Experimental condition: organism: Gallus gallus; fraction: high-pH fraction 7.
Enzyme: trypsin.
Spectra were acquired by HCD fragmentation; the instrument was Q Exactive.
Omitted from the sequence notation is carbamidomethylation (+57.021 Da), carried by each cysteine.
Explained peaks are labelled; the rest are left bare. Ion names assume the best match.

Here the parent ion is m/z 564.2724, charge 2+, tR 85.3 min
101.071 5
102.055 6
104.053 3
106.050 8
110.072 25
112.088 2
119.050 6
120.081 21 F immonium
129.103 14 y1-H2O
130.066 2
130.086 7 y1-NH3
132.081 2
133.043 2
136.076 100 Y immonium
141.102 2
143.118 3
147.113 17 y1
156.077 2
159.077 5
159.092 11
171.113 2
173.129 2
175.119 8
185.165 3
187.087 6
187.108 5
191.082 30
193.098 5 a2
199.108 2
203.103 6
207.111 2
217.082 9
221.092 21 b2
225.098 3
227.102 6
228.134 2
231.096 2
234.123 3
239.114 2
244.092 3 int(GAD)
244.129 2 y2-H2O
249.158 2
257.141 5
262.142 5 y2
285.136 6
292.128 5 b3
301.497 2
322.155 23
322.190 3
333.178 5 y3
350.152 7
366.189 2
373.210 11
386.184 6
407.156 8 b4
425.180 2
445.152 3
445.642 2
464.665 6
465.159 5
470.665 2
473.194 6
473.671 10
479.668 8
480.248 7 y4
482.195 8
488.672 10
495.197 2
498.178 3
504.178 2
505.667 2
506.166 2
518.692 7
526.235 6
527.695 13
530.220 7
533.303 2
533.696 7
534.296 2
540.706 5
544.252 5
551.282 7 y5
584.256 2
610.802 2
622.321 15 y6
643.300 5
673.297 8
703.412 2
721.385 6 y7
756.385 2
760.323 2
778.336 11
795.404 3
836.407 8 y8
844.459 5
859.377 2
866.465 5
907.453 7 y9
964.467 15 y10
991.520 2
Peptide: YGADVAAFADK (prob. 0.99)
Modifications: none | Molecular formula: C51H74N12O17 | Monoisotopic mass: 1126.5295 Da | Error: +0.7 ppm | Matched intensity: 40% | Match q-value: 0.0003 | Protein's organism: Gallus gallus | Observed mass: 1126.530 Da | Order not shown by the fragments: none